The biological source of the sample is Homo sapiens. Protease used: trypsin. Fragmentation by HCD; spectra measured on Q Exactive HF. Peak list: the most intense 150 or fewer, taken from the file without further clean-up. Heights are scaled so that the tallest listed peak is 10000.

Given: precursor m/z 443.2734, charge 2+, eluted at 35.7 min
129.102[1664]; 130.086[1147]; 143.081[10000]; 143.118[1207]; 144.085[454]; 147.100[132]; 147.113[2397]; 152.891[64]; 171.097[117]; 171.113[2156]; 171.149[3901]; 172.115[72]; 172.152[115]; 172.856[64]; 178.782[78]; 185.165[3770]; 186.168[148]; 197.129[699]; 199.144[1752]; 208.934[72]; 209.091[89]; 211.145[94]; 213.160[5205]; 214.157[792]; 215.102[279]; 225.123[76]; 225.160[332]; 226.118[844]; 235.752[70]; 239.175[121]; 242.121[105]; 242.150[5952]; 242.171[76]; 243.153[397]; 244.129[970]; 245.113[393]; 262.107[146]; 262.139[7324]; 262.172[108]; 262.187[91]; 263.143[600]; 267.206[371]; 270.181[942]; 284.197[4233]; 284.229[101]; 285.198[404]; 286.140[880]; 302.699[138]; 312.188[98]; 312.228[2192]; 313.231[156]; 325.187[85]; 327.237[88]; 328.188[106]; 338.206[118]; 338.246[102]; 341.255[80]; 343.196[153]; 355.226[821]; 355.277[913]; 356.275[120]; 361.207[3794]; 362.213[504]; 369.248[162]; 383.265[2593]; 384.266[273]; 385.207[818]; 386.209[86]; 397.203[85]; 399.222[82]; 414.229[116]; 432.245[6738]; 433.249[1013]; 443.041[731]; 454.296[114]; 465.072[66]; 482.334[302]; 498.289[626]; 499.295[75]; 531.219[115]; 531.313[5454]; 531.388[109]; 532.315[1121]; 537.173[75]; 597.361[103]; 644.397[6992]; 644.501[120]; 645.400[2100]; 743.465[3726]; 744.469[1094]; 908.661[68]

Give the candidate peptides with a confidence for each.
1) (carb)-VVLVAVDK 85%

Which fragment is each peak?
129.10  y1-H2O
130.09  y1-NH3
143.08  b1
143.12  int(VA-CO)
144.09  b1 13C
147.11  y1
171.11  int(VA)
172.12  int(VA) 13C
185.17  int(VL-CO)
186.17  int(VL-CO) 13C
213.16  int(VL)
214.16  a2
215.10  int(VD)
242.15  b2
243.15  b2 13C
244.13  y2-H2O
245.11  y2-NH3
262.14  y2
263.14  y2 13C
270.18  int(VAV)
284.20  int(LVA)
285.20  int(LVA) 13C
286.14  int(AVD)
312.23  int(VLV)
313.23  int(VLV) 13C
327.24  a3
343.20  y3-H2O
361.21  y3
362.21  y3 13C
383.27  int(VLVA)
384.27  int(VLVA) 13C
385.21  int(VAVD)
386.21  int(VAVD) 13C
432.25  y4
433.25  y4 13C
531.31  y5
532.32  y5 13C
644.40  y6
645.40  y6 13C
743.47  y7
744.47  y7 13C

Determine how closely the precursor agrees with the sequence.
Theory gives m/z 443.2738; the error is then -1.0 ppm.

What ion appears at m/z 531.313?
The m/z 531.313 peak is y5, meaning the last 5 residues (VAVDK), charge 1+.

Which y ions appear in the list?
y1, y2, y3, y4, y5, y6 and y7.

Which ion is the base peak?
m/z 143.081, ion b1, the first residue (V), charge 1+.